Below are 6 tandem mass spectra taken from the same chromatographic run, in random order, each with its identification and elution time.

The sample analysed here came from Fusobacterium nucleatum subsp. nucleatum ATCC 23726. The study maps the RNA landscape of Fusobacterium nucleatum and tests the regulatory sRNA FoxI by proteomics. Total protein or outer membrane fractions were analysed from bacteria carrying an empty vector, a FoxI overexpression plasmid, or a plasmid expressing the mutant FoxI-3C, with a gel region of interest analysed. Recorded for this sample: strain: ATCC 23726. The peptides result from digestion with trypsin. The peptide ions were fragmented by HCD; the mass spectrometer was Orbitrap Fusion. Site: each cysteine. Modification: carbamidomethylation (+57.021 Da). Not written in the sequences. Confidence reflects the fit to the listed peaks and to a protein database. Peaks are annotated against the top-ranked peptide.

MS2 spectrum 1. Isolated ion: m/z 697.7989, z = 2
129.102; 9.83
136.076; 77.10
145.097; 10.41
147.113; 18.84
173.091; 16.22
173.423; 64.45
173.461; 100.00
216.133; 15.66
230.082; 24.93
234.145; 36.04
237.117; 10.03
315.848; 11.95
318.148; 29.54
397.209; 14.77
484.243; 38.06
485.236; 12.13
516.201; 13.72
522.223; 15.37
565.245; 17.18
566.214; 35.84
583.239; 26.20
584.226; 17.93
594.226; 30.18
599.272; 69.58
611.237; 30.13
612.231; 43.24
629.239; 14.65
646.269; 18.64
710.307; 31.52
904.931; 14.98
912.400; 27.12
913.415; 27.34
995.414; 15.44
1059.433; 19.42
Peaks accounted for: y1-H2O (129.10); imm Y (136.08); a2 (145.10); y1 (147.11); b2 (173.09); y2-H2O (216.13); y2 (234.15); b3-H2O (318.15); y3 (397.21); y4 (484.24); y5 (599.27); y6-NH3 (710.31); y8 (912.40); y9 (1059.43)
Candidate sequences:
  ATYM[+15.9949]NAQN[+0.9840]SYSK (98%)
RT: 17.6 min

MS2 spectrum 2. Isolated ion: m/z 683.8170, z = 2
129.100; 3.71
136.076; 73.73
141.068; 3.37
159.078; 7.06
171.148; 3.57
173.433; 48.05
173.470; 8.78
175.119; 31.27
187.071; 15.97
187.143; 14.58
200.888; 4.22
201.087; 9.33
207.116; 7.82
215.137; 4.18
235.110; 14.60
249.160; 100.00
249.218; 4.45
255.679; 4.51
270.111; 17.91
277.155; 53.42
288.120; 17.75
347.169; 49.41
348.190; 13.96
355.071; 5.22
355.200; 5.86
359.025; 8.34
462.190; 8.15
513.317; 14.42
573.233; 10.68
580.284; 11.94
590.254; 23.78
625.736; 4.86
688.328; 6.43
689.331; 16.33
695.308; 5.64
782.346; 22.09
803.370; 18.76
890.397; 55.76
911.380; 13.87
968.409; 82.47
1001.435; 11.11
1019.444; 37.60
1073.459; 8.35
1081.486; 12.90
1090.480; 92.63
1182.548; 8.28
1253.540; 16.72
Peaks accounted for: imm Y (136.08); y1 (175.12); internal-AE (201.09); internal-YA (235.11); a2 (249.16); internal-AES-H2O (270.11); b2 (277.16); internal-AES (288.12); y3 (347.17); b3 (348.19); y4 (462.19); y5-NH3 (573.23); y5 (590.25); y6 (689.33); y7 (803.37); y8 (890.40); y9-H2O (1001.44); y9 (1019.44); y10-NH3 (1073.46); y10 (1090.48); y11 (1253.54)
Candidate sequences:
  IYAESNVQN[+0.9840]GDR (99%)
RT: 20.0 min

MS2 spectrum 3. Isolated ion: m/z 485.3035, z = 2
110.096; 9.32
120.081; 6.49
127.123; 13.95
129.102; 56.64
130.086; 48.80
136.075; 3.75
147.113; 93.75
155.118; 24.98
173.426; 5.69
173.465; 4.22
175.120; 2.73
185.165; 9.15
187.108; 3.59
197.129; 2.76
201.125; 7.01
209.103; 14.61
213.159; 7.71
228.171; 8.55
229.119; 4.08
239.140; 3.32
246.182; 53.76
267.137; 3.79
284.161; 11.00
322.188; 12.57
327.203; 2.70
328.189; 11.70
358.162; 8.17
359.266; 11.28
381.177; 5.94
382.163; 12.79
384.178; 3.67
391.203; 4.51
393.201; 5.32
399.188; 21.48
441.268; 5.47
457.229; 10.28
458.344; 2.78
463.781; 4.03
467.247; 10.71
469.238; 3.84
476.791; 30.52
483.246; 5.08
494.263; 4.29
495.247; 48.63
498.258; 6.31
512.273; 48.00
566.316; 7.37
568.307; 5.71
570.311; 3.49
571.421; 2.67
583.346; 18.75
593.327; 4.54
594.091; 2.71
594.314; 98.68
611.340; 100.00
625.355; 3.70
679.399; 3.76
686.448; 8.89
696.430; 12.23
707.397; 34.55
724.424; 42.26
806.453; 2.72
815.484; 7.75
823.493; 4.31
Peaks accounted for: a1 (127.12); y1-H2O (129.10); y1-NH3 (130.09); y1 (147.11); b1 (155.12); internal-IV-CO (185.17); internal-DI-CO (201.13); internal-IV (213.16); y2-H2O (228.17); internal-DI (229.12); y2 (246.18); b2-NH3 (267.14); b2 (284.16); internal-DIV (328.19); internal-EDI (358.16); y3 (359.27); b3-H2O (381.18); b3-NH3 (382.16); b3 (399.19); internal-DIVI (441.27); internal-EDIV (457.23); prec-NH3²⁺ (476.79); b4-H2O (494.26); b4-NH3 (495.25); b4 (512.27); y5 (571.42); a5 (583.35); b5-H2O (593.33); b5-NH3 (594.31); b5 (611.34); y6 (686.45); a6 (696.43); b6-NH3 (707.40); b6 (724.42); y7 (815.48); b7 (823.49)
Candidate sequences:
  [+26.0157]-KEDIVIVK (90%)
RT: 24.6 min

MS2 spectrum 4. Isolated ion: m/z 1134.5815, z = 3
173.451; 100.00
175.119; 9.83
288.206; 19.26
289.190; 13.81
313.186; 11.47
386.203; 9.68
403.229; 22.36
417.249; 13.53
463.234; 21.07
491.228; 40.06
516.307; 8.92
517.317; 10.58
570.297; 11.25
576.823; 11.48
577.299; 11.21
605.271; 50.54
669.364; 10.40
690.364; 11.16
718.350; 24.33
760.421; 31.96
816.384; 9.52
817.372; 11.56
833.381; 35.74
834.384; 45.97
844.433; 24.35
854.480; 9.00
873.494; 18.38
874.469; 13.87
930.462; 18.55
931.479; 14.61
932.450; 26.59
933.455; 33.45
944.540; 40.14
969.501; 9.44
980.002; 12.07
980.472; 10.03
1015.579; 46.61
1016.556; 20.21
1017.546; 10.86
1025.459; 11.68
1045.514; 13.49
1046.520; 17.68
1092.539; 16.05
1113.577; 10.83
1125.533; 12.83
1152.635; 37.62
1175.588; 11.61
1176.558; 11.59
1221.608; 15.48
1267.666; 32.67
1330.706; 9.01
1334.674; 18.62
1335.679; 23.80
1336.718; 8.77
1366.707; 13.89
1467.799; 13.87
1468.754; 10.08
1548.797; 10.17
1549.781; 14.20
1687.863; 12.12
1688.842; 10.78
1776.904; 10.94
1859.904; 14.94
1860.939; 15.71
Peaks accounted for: y1 (175.12); y2 (288.21); b4 (313.19); y3 (417.25); b7 (570.30); y10²⁺ (576.82); b8 (669.36); y6 (760.42); y15²⁺ (844.43); b10 (854.48); y7 (873.49); y17²⁺ (930.46); y8 (944.54); b11 (969.50); y18²⁺ (980.00); y9 (1015.58); b23²⁺ (1125.53); y10 (1152.64); y11 (1267.67); y12 (1366.71); y13 (1467.80); y15 (1687.86); y17 (1859.90)
Candidate sequences:
  AALGAEGVGKDITM[+15.9949]IVGN[+0.9840]GYTVDHAAITLEELR (98%)
RT: 34.3 min

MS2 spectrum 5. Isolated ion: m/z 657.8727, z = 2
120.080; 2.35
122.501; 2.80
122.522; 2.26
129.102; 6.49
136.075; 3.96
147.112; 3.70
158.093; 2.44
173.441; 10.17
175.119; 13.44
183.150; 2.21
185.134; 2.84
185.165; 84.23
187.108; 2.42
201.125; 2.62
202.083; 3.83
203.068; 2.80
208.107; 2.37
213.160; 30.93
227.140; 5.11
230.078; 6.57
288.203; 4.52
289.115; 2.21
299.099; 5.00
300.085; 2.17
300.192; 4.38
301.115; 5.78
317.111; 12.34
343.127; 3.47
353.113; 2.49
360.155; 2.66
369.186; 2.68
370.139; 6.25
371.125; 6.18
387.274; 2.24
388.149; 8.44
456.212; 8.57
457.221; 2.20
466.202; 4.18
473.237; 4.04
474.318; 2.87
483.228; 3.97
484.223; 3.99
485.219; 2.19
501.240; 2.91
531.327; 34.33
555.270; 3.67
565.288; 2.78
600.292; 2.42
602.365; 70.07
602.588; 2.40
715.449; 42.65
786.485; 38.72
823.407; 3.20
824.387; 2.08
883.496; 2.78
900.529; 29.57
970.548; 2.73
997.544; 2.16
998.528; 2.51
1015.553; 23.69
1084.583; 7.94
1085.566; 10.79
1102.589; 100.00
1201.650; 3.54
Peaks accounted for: y1-NH3 (158.09); y1 (175.12); a2 (185.17); internal-VS (187.11); internal-N[+0.9840]N-CO (202.08); internal-SN[+0.9840] (203.07); b2 (213.16); internal-N[+0.9840]N (230.08); y2 (288.20); internal-SN[+0.9840]N-H2O (299.10); b3 (300.19); internal-N[+0.9840]NA (301.12); internal-SN[+0.9840]N (317.11); y3 (387.27); internal-SN[+0.9840]NA (388.15); y5 (531.33); b6 (600.29); y6 (602.37); y7 (715.45); y8 (786.49); y9-NH3 (883.50); y9 (900.53); y10-H2O (997.54); y10-NH3 (998.53); y10 (1015.55); y11-H2O (1084.58); y11-NH3 (1085.57); y11 (1102.59); y12 (1201.65)
Candidate sequences:
  LVSN[+0.9840]NALAGSVLR (99%)
RT: 28.7 min

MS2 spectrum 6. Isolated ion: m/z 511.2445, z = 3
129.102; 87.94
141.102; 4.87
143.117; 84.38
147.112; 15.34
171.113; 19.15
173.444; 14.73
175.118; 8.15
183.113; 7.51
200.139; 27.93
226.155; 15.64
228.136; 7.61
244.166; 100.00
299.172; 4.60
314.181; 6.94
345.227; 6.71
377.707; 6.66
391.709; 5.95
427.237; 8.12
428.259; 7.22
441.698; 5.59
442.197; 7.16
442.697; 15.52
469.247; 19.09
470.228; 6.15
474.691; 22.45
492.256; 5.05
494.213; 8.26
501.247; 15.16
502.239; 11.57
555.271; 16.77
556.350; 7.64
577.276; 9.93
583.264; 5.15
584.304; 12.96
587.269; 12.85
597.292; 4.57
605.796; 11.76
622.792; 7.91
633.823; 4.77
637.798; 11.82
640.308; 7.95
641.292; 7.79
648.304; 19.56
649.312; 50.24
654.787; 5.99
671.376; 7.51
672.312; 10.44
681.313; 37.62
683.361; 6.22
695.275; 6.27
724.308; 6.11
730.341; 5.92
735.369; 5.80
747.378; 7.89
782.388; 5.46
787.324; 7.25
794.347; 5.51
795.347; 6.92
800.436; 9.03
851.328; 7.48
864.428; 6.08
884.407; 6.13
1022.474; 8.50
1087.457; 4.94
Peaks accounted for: a2 (143.12); b2 (171.11); y1 (175.12); y3 (345.23); y8-CH4SO²⁺ (469.25); y4 (492.26); y8²⁺ (501.25); y10-CH4SO²⁺ (555.27); y10²⁺ (587.27); y11-CH4SO²⁺ (605.80); y11²⁺ (637.80); y12-CH4SO²⁺ (649.31); y12-H2O²⁺ (672.31); y12²⁺ (681.31); y6 (735.37); y7 (864.43); b10-H2O (1022.47)
Candidate sequences:
  GLSTGN[+0.9840]HEDKM[+15.9949]GIR (98%)
RT: 16.8 min